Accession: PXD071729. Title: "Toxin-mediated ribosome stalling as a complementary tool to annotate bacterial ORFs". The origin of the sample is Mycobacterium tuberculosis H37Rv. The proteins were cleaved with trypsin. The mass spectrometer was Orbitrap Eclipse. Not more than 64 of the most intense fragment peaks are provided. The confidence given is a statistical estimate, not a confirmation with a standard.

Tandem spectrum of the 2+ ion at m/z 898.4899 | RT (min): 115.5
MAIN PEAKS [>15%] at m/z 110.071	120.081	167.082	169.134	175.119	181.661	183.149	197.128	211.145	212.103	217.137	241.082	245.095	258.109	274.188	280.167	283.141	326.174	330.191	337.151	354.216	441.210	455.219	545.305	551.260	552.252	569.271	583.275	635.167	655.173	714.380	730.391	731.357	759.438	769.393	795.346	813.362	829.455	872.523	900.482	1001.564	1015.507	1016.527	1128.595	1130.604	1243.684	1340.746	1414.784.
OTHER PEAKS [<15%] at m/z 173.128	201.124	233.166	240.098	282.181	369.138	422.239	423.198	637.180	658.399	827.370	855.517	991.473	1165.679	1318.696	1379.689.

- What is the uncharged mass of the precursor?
  That works out to 1794.965 Da: (m/z − 1.00728) × 2.

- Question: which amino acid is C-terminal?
  Arginine, R.

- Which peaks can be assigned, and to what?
  y1 +R (175.119), y4 +EQL (545.305), y6 +TL (759.438), y7 +L (872.523), y8 +E (1001.564), y9 +E (1130.604), y10 +L (1243.684), y11 +P (1340.746), a2 (217.137)

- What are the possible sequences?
  MIPNPLEELTLEQLR
ID confidence: confident
Probable co-eluting peptide: QPQSQPM[Oxidation]PVEEQVVSIFLGTGGHLDSVPVEDVR, 4+, precursor 898.45. Ions: y2 (274.188), b4 (441.210), b5 (569.271), y6 (714.380), b7 (813.362), y8 (900.482), y9 (1015.507), y10 (1128.595), y13 (1379.689)